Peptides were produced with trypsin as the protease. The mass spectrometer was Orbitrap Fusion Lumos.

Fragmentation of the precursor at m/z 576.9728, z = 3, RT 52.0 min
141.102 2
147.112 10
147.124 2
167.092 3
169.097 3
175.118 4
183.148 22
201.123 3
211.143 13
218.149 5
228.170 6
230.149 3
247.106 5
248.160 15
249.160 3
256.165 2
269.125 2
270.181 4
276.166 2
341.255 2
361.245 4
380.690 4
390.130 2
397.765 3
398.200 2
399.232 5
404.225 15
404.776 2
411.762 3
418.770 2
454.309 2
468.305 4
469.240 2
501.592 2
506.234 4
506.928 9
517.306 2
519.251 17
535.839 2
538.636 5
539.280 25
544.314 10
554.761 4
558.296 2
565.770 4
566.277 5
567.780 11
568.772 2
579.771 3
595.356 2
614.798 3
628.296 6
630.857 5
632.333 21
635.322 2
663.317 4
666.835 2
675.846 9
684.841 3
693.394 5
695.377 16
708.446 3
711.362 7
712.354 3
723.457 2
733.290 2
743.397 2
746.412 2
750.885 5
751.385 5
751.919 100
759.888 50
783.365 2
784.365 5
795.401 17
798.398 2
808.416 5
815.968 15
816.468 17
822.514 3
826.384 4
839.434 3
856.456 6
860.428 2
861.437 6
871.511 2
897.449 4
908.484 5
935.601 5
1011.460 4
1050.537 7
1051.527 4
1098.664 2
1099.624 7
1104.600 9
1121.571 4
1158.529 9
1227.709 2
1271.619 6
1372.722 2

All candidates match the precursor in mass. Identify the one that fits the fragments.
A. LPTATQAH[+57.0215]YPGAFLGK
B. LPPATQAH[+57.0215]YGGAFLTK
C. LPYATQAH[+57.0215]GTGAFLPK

(B)

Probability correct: 0.90
Peak labels: 147.112 [y1] | 248.160 [y2] | 361.245 [y3] | 693.394 [y7] | 856.456 [y8] | 1050.537 [y9] | 1121.571 [y10] | 675.846 [y12^2] | 711.362 [y13^2] | 759.888 [y14^2] | 506.928 [y14^3] | 808.416 [y15^2] | 539.280 [y15^3] | 211.143 [b2] | 684.841 [b13^2] | 230.149 [y2-H2O] | 839.434 [y8-NH3] | 666.835 [y12-H2O^2] | 750.885 [y14-H2O^2] | 183.148 [a2] | 398.200 [internal-PATQ] | 469.240 [internal-PATQA] | 663.317 [internal-PATQAH[+57.0215]] | 751.385 [y14-H2O^2 iso1]